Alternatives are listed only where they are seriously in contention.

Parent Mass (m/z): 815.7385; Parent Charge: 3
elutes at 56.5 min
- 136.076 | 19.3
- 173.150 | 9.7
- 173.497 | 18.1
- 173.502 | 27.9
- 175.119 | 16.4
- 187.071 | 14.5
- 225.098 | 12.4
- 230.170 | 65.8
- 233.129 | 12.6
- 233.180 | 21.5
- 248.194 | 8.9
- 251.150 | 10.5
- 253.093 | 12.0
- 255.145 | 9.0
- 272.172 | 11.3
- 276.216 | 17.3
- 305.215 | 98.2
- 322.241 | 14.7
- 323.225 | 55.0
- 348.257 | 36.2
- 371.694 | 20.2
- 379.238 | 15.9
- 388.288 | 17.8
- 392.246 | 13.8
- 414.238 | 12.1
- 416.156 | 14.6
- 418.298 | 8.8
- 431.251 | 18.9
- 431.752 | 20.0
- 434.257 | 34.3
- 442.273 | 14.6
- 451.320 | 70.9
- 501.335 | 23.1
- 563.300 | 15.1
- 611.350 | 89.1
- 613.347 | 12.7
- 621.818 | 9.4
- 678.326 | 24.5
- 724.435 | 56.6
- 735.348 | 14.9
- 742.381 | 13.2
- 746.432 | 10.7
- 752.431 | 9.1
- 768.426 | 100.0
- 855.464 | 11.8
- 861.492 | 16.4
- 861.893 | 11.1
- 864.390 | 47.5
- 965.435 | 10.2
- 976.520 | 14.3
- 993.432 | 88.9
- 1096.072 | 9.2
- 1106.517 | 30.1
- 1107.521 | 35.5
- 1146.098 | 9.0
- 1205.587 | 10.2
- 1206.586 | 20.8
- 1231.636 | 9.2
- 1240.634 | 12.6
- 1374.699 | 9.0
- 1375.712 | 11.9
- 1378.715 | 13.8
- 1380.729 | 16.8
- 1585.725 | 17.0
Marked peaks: y_1 (451.320); y_2 (611.350); y_3 (724.435); y_4 (861.492); y_4(2+) (431.251); y_5 (976.520); y_7 (1240.634); b_1 (434.257); b_2 (563.300); b_3 (678.326); b_4 (735.348); b_5 (864.390); b_6 (993.432); b_7 (1106.517); b_8 (1205.587); a_6 (965.435); internal YDH (416.156); imm(Y) (136.076); whole tag (305.215); y_4(2+) M+1 (431.752); b_7 M+1 (1107.521)
Ranked matches:
1. [TMTpro]-EEDGEEIVTYDHLC[Carbamidomethyl]K[TMTpro], very high
Mass error: -3.7 ppm; Backbone bonds with an ion: 13 of 14; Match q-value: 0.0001; Residues whose order the peaks leave open: T9-Y10

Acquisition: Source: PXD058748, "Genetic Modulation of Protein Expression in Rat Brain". The sample is from Rattus norvegicus. The proteins had been digested by trypsin. Setup: Orbitrap Fusion, HCD.